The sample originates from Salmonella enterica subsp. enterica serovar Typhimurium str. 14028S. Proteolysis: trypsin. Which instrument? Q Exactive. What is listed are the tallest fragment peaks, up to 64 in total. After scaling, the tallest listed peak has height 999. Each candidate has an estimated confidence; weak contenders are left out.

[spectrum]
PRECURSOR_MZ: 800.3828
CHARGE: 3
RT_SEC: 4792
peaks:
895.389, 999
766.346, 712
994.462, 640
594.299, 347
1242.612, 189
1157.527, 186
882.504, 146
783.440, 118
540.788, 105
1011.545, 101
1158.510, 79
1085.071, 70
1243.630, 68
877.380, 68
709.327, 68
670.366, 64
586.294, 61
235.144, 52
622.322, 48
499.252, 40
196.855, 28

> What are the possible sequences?
ALQGEKGVVEC[Carbamidomethyl]AYVEGDGQYAR (confident, 99%)

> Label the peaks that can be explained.
499.252 -> b5, 586.294 -> b11^2+, 594.299 -> y5, 709.327 -> y6, 766.346 -> y7, 783.440 -> b8, 877.380 -> y8-18, 882.504 -> b9, 895.389 -> y8, 994.462 -> y9, 1011.545 -> b10, 1157.527 -> y10, 1242.612 -> b12

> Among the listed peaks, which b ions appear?
b5, b8, b9, b10, b11 and b12.

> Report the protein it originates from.
Malate dehydrogenase (mdh, P25077, Salmonella typhimurium), residues 241 to 262 (shared; other genes: 5).

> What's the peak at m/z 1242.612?
Identity of m/z 1242.612: b12 - the first 12 residues (ALQGEKGVVECA), charge 1+.

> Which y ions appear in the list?
y5, y6, y7, y8, y9 and y10.